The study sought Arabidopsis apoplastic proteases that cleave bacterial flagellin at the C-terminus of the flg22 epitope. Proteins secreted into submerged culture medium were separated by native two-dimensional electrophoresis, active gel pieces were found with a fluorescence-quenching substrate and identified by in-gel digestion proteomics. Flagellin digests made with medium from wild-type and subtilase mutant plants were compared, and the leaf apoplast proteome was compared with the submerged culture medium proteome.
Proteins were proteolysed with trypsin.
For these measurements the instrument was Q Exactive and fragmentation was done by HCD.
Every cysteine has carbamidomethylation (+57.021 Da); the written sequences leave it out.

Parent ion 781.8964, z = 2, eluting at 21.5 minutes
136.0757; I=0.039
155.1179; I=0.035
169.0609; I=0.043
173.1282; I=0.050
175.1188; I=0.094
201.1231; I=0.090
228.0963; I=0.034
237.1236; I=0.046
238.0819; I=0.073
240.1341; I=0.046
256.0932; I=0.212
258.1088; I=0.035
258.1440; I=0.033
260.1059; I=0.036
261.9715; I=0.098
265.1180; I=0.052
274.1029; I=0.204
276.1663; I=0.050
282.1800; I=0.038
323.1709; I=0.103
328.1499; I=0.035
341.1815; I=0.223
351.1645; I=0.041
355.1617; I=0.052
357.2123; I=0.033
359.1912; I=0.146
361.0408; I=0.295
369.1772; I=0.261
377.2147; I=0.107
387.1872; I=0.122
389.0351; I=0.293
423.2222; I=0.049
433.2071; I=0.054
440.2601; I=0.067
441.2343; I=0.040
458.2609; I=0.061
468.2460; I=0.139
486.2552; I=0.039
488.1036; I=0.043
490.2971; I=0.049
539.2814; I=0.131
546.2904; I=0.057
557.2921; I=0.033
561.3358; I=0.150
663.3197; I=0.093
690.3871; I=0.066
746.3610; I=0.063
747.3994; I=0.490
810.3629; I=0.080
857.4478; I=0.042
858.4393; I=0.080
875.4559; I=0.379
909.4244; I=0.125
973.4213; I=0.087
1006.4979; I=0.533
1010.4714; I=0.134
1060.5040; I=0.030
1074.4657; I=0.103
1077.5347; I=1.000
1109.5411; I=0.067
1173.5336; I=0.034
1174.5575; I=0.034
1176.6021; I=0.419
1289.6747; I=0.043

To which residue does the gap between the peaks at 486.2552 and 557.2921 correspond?
Gap: 71.0369 | Match: alanine (A) | Residue mass: 71.0371

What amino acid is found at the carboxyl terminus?
Residue: arginine (R).

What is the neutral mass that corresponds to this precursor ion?
Applying (m/z − 1.00728) × 2 yields 1561.778 Da.

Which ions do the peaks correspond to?
  1077.5347 y10
  1006.4979 y9
  747.3994 y7
  1176.6021 y11
  875.4559 y8
  369.1772 b4-18
  256.0932 b3-18
  274.1029 b3
  561.3358 y5
  359.1912 a4
  468.2460 b5-18
  387.1872 b4
  377.2147 y3
  175.1188 y1
  201.1231 int(SI)
  458.2609 a5
  276.1663 y2
  173.1282 int(SI-28)
  490.2971 y4
  240.1341 int(GSI-18)
  169.0609 b2-18
  857.4478 y8-18
  486.2552 b5
  260.1059 int(MQ)
  258.1088 int(GEA)
  357.2123 int(GSIV)
  557.2921 b6
  258.1440 int(GSI)
  1060.5040 y10-17

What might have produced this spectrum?
* EGSIVAMQGEALTTR: 0.99

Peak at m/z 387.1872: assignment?
m/z: 387.1872 | Ion: b4 | Description: the first 4 residues (EGSI), charge 1+

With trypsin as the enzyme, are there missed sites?
Count: 0.